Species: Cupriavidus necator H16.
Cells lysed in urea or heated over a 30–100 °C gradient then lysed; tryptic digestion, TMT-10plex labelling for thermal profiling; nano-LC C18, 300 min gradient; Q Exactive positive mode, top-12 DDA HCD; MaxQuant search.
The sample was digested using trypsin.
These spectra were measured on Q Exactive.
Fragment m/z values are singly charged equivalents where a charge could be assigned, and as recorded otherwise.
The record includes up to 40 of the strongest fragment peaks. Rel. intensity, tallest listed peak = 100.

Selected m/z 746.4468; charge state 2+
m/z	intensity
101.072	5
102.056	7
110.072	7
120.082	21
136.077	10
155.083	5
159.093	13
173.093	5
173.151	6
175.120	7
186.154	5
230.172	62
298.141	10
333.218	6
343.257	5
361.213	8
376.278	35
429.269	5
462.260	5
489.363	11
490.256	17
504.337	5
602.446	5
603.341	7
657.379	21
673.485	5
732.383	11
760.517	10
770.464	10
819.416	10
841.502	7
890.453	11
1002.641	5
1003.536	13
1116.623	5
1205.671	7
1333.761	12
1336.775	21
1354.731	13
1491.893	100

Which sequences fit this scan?
1. (tmt)-MELESALLK(tmt) - confident, 99%

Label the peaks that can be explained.
376.278 y1, 489.363 y2, 602.446 y3, 673.485 y4, 760.517 y5, 1002.641 y7, 361.213 b1, 490.256 b2, 603.341 b3, 732.383 b4, 819.416 b5, 890.453 b6, 1003.536 b7, 1116.623 b8, 333.218 a1, 462.260 a2, 1491.893 parent, 102.056 immonium E, 230.172 tag ion

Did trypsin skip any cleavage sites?
No, none.

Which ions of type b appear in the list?
b1, b2, b3, b4, b5, b6, b7 and b8.

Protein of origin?
DUF4377 domain-containing protein (hslJ, Q0K7R5), residues 131 to 139.